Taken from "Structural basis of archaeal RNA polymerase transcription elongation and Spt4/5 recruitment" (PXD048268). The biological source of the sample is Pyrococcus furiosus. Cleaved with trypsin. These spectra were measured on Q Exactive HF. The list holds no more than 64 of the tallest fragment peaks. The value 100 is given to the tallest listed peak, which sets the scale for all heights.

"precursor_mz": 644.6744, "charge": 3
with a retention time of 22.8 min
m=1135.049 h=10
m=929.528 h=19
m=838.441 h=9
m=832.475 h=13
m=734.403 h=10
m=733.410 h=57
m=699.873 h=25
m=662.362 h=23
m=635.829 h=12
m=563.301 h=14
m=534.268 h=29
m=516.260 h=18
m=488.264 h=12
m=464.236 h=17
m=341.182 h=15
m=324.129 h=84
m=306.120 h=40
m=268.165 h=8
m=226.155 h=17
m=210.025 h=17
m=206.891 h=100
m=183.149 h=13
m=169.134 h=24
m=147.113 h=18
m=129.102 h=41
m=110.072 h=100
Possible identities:
1. EGHPIPKDEPVAVVSTEK | very strong, 99%
Elemental formula: C85H138N22O29; Theoretical neutral mass: 1931.0000 Da; Precursor error: +0.7 ppm; Bonds covered: 9 of 17; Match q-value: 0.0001; Source protein: Fructose-1,6-bisphosphate aldolase/phosphatase (fbp, Q8U359); Species: Pyrococcus furiosus; Residues whose order the peaks leave open: E1-H3, P4-I5, P6-E9, S15-E17
Annotated peaks:
immonium H 110.072
y1-H2O 129.102
y1 147.113
int. PK 226.155
int. PVA 268.165
b3-H2O 306.120
b3 324.129
int. PKD 341.182
y4 464.236
b5-H2O 516.260
b5 534.268
y5 563.301
b12²⁺ 635.829
y6 662.362
y13²⁺ 699.873
y7 733.410
y8 832.475
y9 929.528